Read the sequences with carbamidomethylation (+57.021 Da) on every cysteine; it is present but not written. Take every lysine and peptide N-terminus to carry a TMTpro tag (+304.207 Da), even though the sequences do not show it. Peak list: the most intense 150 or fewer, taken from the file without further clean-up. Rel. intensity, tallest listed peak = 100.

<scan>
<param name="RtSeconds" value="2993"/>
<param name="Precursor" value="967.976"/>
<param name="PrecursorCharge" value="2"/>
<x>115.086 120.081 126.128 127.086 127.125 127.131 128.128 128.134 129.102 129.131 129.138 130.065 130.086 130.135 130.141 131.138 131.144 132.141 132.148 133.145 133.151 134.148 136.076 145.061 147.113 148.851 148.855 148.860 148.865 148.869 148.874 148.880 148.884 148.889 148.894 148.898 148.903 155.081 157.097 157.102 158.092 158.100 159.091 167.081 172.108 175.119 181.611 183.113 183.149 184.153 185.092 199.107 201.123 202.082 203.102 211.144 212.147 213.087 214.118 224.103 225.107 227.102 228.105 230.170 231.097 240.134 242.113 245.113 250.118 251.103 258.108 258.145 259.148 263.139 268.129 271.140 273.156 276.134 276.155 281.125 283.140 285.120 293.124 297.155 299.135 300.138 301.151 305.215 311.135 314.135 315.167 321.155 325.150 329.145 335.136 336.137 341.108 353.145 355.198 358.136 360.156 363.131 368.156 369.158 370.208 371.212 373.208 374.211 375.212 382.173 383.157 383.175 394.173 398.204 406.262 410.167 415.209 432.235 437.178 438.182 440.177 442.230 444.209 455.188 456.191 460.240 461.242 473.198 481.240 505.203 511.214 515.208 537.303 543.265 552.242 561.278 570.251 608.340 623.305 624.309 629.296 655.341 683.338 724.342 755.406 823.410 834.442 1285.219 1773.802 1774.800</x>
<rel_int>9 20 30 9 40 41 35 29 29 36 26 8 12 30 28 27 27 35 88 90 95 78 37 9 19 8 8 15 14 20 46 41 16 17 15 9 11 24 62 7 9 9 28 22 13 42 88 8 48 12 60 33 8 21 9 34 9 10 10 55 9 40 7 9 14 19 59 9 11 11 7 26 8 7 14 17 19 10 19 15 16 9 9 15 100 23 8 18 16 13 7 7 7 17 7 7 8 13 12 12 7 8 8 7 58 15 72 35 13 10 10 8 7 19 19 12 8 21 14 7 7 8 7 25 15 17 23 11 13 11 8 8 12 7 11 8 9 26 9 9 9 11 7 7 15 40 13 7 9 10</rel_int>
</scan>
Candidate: TMAFQNDVYEWAR - 90%
Share of listed intensity explained: 34%
Cleavages seen: 9 of 12
Residues the ladder does not order: Q5-D7, W11-A12
Peak labels: imm F (120.081), reporter ion (126.128), reporter ion (127.125), reporter ion (127.131), reporter ion (128.128), reporter ion (128.134), reporter ion (129.131), reporter ion (129.138), reporter ion (130.135), reporter ion (130.141), reporter ion (131.138), reporter ion (131.144), reporter ion (132.141), reporter ion (132.148), reporter ion (133.145), reporter ion (133.151), reporter ion (134.148), imm Y (136.076), y1-NH3+ (158.092), imm W (159.091), y1+ (175.119), cleaved tag (305.215), b1+ (406.262), y3-NH3+ (415.209), y3+ (432.235), b2+ (537.303), y4-H2O+ (543.265), y4+ (561.278), b3+ (608.340), y5+ (724.342), b4+ (755.406), y6+ (823.410)

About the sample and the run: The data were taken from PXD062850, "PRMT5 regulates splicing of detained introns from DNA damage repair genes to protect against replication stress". Taxonomy: Homo sapiens. Experimental condition: material: Merkel cell carcinoma cells. Peptides were generated by digestion with trypsin. Which instrument and fragmentation? Orbitrap Eclipse and HCD.